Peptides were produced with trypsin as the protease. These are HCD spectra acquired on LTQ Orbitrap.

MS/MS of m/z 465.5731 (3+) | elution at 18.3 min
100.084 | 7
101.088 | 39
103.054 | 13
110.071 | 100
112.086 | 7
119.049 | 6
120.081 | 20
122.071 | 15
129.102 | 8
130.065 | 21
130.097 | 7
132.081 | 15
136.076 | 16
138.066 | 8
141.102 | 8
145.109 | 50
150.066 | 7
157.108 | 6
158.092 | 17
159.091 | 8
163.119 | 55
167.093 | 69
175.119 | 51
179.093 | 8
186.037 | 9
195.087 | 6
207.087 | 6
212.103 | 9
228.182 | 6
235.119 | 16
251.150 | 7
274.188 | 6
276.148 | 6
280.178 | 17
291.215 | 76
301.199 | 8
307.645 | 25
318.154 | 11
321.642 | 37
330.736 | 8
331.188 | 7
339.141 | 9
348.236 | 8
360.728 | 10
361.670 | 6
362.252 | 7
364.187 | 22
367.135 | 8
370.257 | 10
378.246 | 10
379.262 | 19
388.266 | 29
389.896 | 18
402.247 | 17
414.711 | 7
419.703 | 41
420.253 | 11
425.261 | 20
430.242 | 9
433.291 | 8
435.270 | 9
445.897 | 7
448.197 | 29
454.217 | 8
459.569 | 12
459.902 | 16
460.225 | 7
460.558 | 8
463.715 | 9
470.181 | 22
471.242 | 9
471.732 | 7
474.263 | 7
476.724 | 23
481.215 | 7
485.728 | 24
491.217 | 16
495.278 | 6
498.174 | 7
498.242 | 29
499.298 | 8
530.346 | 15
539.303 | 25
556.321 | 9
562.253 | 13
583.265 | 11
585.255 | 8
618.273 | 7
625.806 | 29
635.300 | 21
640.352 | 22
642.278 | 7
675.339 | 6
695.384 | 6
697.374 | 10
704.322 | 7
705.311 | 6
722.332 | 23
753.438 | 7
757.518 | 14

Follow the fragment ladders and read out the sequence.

The precursor is at m/z 465.5731, its charge is 3+, and its neutral mass is 1393.697 Da.

y series | from C-terminus | start H2O + H+ (19.018):
y1 175.119: +156.101 = R
y3 425.261: +250.142 = tentatively H + L/I, order unknown
y4 539.303: +114.042 = N
y5 640.352: +101.049 = T
y6 753.438: +113.086 = L/I
What remains between the final y ion and the whole peptide (MH+)? 641.27 = an unread stretch

b ladder, read from the N-terminal end, beginning with a proton (1.007):
b1 276.148: +275.141 = M with the terminal +144.10
b3 448.197: +172.049 = tentatively D + G, order unknown
b4 642.278: +194.081 = H(+57.02)

Together the steps give [iTRAQ4plex]-M[172.049 Da]H[Carbamidomethyl]LTN[250.142 Da]R, with each open stretch written as its mass. I and L are not distinguished.

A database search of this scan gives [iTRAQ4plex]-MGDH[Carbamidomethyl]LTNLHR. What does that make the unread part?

- GD: calculated 172.048, observed 172.049
- LH: calculated 250.143, observed 250.142
The peptide's calculated mass is 1393.701 Da.

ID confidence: 90%
Interpreted peaks: 110.07 imm. H | 175.12 y(1) | 145.11 intact tag | 419.70 b(6)-H2O++ | 321.64 b(4)++ | 448.20 b(3) | 539.30 y(4) | 485.73 b(7)++ | 476.72 b(7)-H2O++ | 640.35 y(5) | 425.26 y(3) | 158.09 y(1)-NH3 | 459.90 precursor-NH3+++ | 459.57 precursor-H2O+++ | 367.14 int. GDH[Carbamidomethyl] | 474.26 y(7)++ | 642.28 b(4) | 112.09 imm. R-NH3 | 753.44 y(6) | 157.11 y(1)-H2O | 276.15 b(1)